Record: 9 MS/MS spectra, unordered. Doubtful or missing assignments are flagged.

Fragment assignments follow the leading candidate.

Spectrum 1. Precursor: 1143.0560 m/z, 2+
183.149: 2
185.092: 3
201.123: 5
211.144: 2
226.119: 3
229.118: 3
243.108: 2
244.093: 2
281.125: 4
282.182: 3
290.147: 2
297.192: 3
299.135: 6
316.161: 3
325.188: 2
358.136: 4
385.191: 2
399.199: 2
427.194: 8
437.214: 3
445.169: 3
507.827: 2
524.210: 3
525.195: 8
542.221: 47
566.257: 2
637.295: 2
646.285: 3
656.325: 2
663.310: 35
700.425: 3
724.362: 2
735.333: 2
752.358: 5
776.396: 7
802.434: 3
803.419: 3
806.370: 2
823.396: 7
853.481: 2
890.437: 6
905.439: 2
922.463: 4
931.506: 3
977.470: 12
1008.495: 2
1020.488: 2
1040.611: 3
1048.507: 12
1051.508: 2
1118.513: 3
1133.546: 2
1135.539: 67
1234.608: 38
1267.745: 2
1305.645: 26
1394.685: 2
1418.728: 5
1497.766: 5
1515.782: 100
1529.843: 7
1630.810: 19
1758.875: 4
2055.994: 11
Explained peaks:
* 183.149 = internal PL-CO
* 185.092 = internal PS
* 201.123 = a2
* 211.144 = internal PL
* 229.118 = b2
* 243.108 = internal NQ
* 244.093 = internal QD
* 281.125 = internal PSN-H2O
* 282.182 = internal PLA
* 290.147 = y2
* 299.135 = internal PSN
* 325.188 = internal NLP
* 358.136 = internal NQD
* 427.194 = internal PSNQ
* 437.214 = y3
* 445.169 = internal SNQD
* 542.221 = internal PSNQD
* 566.257 = y4
* 637.295 = b6-H2O
* 646.285 = y5-NH3
* 663.310 = y5
* 776.396 = y6
* 890.437 = y7
* 977.470 = y8
* 1020.488 = y19-NH3++
* 1048.507 = y9
* 1051.508 = b10
* 1118.513 = y10-NH3
* 1133.546 = b11-NH3
* 1135.539 = y10
* 1234.608 = y11
* 1305.645 = y12
* 1418.728 = y13
* 1497.766 = y14-H2O
* 1515.782 = y14
* 1630.810 = y15
* 1758.875 = y16
Best hit: EVPSNQDPLAVSASNLPEFDR, probability 0.99
Chemical formula: C98H153N27O36
Calculated monoisotopic mass: 2284.0972 Da
Observed mass: 2284.097 Da
Order not fixed by the main ion series: E1-V2, P3-N5, D20-R21

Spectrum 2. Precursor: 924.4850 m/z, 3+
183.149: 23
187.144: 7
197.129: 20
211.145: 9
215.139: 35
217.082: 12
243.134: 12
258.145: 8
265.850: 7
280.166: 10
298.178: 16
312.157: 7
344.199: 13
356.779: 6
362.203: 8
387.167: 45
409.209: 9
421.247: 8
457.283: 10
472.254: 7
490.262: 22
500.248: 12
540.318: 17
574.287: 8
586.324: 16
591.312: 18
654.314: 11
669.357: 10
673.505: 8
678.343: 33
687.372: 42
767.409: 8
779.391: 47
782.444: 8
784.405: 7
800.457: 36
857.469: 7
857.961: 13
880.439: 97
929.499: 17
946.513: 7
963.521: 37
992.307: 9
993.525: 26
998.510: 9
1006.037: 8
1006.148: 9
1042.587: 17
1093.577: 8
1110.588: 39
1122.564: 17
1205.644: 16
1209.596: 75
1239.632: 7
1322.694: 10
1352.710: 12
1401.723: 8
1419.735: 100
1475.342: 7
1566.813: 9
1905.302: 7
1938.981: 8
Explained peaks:
* 183.149 = internal IP-CO
* 197.129 = internal PV
* 211.145 = internal IP
* 215.139 = a2
* 217.082 = internal SE
* 243.134 = b2
* 258.145 = y2-NH3
* 280.166 = internal PIS-H2O
* 298.178 = internal PIS
* 344.199 = internal PVF
* 421.247 = b4-H2O
* 457.283 = internal IPVF
* 472.254 = y4-H2O
* 490.262 = y4
* 574.287 = y5-NH3
* 586.324 = b5
* 591.312 = y5
* 678.343 = y6
* 687.372 = internal PVFLTE
* 779.391 = y7
* 782.444 = b7-H2O
* 800.457 = b7
* 880.439 = y8
* 929.499 = b8
* 993.525 = y9
* 1042.587 = b9
* 1093.577 = y19++
* 1122.564 = y10
* 1205.644 = b10
* 1209.596 = y11
* 1322.694 = y12
* 1352.710 = b11
* 1401.723 = y13-H2O
* 1419.735 = y13
* 1566.813 = y14
Best hit: EIPVFLTEIYFPISELTTSTSQQK, probability 0.95
Chemical formula: C128H199N27O41
Calculated monoisotopic mass: 2770.4317 Da
Organism: Saccharomyces cerevisiae
Observed mass: 2770.433 Da
Order not fixed by the main ion series: E1-I2, P3-F5, L6-T7, S21-K24

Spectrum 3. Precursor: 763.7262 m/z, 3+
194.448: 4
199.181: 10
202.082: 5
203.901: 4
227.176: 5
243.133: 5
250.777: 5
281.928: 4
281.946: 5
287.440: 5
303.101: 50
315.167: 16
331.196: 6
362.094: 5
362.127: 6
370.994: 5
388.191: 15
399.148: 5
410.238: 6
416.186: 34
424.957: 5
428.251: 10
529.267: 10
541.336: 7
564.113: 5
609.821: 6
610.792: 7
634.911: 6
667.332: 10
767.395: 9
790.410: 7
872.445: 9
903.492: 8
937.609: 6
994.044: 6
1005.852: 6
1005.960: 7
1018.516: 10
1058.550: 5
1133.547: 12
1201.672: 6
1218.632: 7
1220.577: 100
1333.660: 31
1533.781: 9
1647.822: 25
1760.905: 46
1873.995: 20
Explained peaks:
* 199.181 = internal LI-CO
* 202.082 = internal NS
* 227.176 = internal LI
* 243.133 = internal EL
* 303.101 = b2
* 315.167 = internal LNS
* 388.191 = a3
* 416.186 = b3
* 428.251 = internal ILNS
* 529.267 = b4
* 610.792 = y10++
* 667.332 = y11++
* 767.395 = y13++
* 790.410 = y6
* 872.445 = y15-NH3++
* 903.492 = y7
* 994.044 = y17++
* 1018.516 = y8
* 1133.547 = y9
* 1220.577 = y10
* 1333.660 = y11
* 1533.781 = y13
* 1647.822 = y14
* 1760.905 = y15
* 1873.995 = y16
Best hit: [Acetyl]-MELILNSLISDDLTEEQKR, probability 0.99
Chemical formula: C97H165N25O36S
Calculated monoisotopic mass: 2288.1570 Da
Organism: Saccharomyces cerevisiae
Observed mass: 2288.157 Da
Order not fixed by the main ion series: M1-E2, S7-L8, T14-R19

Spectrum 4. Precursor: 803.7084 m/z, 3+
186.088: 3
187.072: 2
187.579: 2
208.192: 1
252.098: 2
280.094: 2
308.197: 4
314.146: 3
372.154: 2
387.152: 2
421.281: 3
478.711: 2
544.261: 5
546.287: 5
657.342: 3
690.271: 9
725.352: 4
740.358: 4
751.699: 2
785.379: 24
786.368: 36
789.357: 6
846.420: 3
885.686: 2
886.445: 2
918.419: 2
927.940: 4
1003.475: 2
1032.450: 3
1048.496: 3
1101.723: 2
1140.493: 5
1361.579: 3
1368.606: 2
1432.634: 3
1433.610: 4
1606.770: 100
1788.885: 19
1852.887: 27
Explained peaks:
* 186.088 = b2
* 314.146 = b3
* 789.357 = y7
* 846.420 = b9-H2O
* 1032.450 = y9
* 1048.496 = y21++
* 1361.579 = y13
* 1788.885 = y18-CH4SO
* 1852.887 = y18
Best hit: NAQGGEPPILAGNSANEPM[Oxidation]HSSSK, probability 0.90
Chemical formula: C98H157N31O38S
Calculated monoisotopic mass: 2408.1027 Da
Organism: Saccharomyces cerevisiae
Observed mass: 2408.103 Da
Order not fixed by the main ion series: N1-A2, G4-E6, P7-A11, G12-A15, N16-E17, P18-K24

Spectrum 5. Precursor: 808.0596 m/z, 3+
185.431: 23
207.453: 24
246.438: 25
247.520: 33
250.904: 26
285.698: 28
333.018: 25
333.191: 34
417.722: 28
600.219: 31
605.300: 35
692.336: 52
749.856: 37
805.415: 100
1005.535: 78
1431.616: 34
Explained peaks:
* 333.191 = y3
* 605.300 = y6
* 692.336 = y7
* 805.415 = y8
* 1005.535 = y10
Best hit: [Gln->pyro-Glu]-QANGNFDIANEFISILSSANGTR, probability 0.60
Observed mass: 2421.157 Da

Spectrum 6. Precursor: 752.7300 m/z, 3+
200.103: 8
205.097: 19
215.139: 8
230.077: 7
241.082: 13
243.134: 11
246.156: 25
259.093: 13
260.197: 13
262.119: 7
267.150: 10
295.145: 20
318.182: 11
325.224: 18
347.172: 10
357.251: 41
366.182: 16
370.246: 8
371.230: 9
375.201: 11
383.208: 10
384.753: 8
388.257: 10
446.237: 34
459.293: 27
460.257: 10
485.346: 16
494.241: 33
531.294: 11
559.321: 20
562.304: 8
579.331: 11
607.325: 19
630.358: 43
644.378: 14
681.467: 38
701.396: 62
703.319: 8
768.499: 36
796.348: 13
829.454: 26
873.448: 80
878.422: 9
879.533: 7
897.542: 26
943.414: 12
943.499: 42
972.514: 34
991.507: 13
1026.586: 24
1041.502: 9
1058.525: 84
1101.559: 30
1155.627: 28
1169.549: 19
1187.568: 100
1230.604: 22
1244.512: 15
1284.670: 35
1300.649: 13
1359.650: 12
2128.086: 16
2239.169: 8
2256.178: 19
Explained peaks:
* 260.197 = y2
* 325.224 = internal PVK
* 357.251 = y3
* 375.201 = internal FLN
* 384.753 = y7++
* 485.346 = y4
* 531.294 = b5
* 644.378 = b6
* 681.467 = y6
* 768.499 = y7
* 873.448 = b8
* 879.533 = y8-H2O
* 897.542 = y8
* 972.514 = b9
* 1026.586 = y9
* 1101.559 = b10
* 1155.627 = y10
* 1230.604 = b11
* 1284.670 = y11
* 1359.650 = b12
* 2128.086 = y19
* 2256.178 = precursor
Best hit: KPASFLNDVEEEESPVKPLK, probability 0.99
Chemical formula: C101H162N24O34
Calculated monoisotopic mass: 2255.1685 Da
Organism: Saccharomyces cerevisiae
Observed mass: 2255.168 Da
Order not fixed by the main ion series: P2-F5, N7-D8, P15-V16, L19-K20

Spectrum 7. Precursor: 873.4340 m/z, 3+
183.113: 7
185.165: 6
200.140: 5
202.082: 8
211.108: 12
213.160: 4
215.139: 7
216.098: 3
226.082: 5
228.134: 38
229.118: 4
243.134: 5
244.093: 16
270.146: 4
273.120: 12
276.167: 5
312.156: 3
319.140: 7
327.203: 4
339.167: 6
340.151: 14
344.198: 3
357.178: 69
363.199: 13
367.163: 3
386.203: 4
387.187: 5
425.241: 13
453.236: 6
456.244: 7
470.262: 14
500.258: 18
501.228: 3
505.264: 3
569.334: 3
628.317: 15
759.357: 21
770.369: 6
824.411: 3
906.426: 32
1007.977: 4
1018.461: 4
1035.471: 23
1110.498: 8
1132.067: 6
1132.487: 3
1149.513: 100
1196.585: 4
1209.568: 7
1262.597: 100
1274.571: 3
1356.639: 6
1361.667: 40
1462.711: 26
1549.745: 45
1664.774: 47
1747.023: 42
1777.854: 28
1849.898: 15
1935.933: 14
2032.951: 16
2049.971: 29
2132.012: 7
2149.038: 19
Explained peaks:
* 185.165 = internal LV-CO
* 200.140 = a2
* 202.082 = internal NS
* 211.108 = b2-NH3
* 213.160 = internal LV
* 215.139 = internal EL-CO
* 216.098 = internal NE-CO
* 226.082 = internal NE-H2O
* 228.134 = b2
* 229.118 = internal LD
* 243.134 = internal EL
* 244.093 = internal NE
* 273.120 = internal NSA
* 276.167 = y2
* 327.203 = internal LVN
* 339.167 = b3-H2O
* 340.151 = b3-NH3
* 357.178 = b3
* 363.199 = y3
* 386.203 = internal NSAL
* 387.187 = internal SALD
* 453.236 = b4-NH3
* 456.244 = internal NELV
* 470.262 = b4
* 500.258 = y4
* 569.334 = b5
* 628.317 = y5
* 759.357 = y6
* 824.411 = b8-NH3
* 906.426 = y7
* 1035.471 = y8
* 1132.487 = y9-NH3
* 1149.513 = y9
* 1262.597 = y10
* 1361.667 = y11
* 1462.711 = y12
* 1549.745 = y13
* 1664.774 = y14
* 1777.854 = y15
* 1935.933 = y17
* 2032.951 = y18-NH3
* 2049.971 = y18
* 2132.012 = y19-NH3
* 2149.038 = y19
Best hit: LNELVNSALDSTVINEFMQHSTR, probability 0.99
Chemical formula: C111H180N32O39S
Calculated monoisotopic mass: 2617.2806 Da
Organism: Saccharomyces cerevisiae
Observed mass: 2617.280 Da
Order not fixed by the main ion series: L1-N2, S7-A8, T22-R23

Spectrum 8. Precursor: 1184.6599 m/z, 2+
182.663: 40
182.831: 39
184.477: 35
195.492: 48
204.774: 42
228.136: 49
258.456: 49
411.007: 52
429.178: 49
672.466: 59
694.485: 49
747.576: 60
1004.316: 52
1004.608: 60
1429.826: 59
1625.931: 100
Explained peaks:
* 228.136 = b2
* 1429.826 = y13
* 1625.931 = y15
Best hit: NISLTDVPVVYLDAVQGLLPNK, probability 0.60
Observed mass: 2367.305 Da

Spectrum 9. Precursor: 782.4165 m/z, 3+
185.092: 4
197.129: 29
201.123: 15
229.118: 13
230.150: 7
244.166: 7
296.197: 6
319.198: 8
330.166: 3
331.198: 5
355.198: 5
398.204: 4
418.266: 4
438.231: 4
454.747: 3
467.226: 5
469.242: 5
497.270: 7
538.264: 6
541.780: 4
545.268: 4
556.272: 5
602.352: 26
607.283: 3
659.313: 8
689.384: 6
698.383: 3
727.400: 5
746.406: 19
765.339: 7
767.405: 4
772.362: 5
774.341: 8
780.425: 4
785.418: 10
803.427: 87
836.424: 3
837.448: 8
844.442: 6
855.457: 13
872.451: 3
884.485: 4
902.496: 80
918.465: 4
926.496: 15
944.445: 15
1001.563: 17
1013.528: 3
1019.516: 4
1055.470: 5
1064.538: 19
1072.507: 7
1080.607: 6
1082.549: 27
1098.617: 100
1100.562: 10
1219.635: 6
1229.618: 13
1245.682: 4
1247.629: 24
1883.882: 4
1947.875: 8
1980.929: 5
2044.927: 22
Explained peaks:
* 185.092 = internal SP
* 197.129 = internal PV
* 201.123 = a2
* 229.118 = b2
* 230.150 = y2-H2O
* 296.197 = internal PVV
* 319.198 = y3
* 330.166 = b3
* 355.198 = b7-H2O++
* 398.204 = internal PATQ
* 418.266 = y4
* 454.747 = b9-H2O++
* 469.242 = internal PATQA
* 497.270 = internal PVVGGS
* 541.780 = b11-H2O++
* 556.272 = internal PATQAS
* 602.352 = y6
* 689.384 = y7
* 727.400 = b7
* 746.406 = y8
* 785.418 = y9-H2O
* 803.427 = y9
* 837.448 = b8-H2O
* 855.457 = b8
* 872.451 = b18++
* 884.485 = y10-H2O
* 902.496 = y10
* 926.496 = b9
* 1001.563 = y11
* 1013.528 = b10
* 1080.607 = y12-H2O
* 1082.549 = b11-H2O
* 1098.617 = y12
* 1100.562 = b11
* 1219.635 = a12
* 1229.618 = b12-H2O
* 1245.682 = y13
* 1247.629 = b12
Best hit: VETKPATQASSFPVVGGSPSVATK, probability 0.99
Chemical formula: C103H169N27O35
Calculated monoisotopic mass: 2344.2274 Da
Organism: Saccharomyces cerevisiae
Observed mass: 2344.228 Da
Order not fixed by the main ion series: V1-E2, K4-T7, P19-S20, A22-K24

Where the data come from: Source species: Saccharomyces cerevisiae. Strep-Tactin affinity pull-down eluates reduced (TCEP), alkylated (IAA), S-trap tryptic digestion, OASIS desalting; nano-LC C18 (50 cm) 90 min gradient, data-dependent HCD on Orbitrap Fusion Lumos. For digestion, trypsin was used. Data acquired on Orbitrap Fusion Lumos. Charge deconvolution was applied to those fragments whose charge was readable.